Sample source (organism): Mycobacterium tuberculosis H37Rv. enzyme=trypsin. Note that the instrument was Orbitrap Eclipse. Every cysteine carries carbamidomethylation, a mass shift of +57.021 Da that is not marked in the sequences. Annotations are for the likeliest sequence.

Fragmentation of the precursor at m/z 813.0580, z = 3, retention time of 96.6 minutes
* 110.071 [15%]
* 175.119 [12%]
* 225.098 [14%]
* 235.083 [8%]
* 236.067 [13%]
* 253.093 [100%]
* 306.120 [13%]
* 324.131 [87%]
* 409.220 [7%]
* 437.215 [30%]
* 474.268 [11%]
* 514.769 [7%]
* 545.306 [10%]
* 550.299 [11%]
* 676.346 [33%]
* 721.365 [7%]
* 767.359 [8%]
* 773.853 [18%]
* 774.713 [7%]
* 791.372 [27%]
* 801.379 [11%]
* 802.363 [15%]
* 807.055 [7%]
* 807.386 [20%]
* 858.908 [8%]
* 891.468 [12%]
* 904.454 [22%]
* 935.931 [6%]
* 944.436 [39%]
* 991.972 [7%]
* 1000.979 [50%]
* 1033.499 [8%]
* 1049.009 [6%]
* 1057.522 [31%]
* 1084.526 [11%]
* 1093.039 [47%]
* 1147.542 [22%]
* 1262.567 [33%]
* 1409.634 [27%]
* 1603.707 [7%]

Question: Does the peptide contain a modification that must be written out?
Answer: Modifications to report: none.

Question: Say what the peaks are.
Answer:
110.071  immonium H
175.119  y(1)
225.098  a(2)
235.083  b(2)-H2O
253.093  b(2)
306.120  b(3)-H2O
324.131  b(3)
409.220  a(4)
437.215  b(4)
474.268  y(4)
514.769  b(10)++
545.306  y(5)
550.299  b(5)
676.346  y(6)
721.365  b(7)
767.359  b(14)++
773.853  y(13)++
774.713  y(21)+++
791.372  y(7)
802.363  y(14)++
807.055  parent-H2O+++
807.386  parent-NH3+++
858.908  y(15)++
891.468  b(9)
904.454  y(8)
935.931  y(17)-NH3++
944.436  y(17)++
991.972  y(18)-H2O++
1000.979  y(18)++
1033.499  y(9)
1049.009  y(19)-NH3++
1057.522  y(19)++
1084.526  y(20)-NH3++
1093.039  y(20)++
1147.542  y(10)
1262.567  y(11)
1409.634  y(12)
1603.707  y(14)

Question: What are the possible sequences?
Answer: DHAILGNIGHFDNEIDMAGLER (0.99)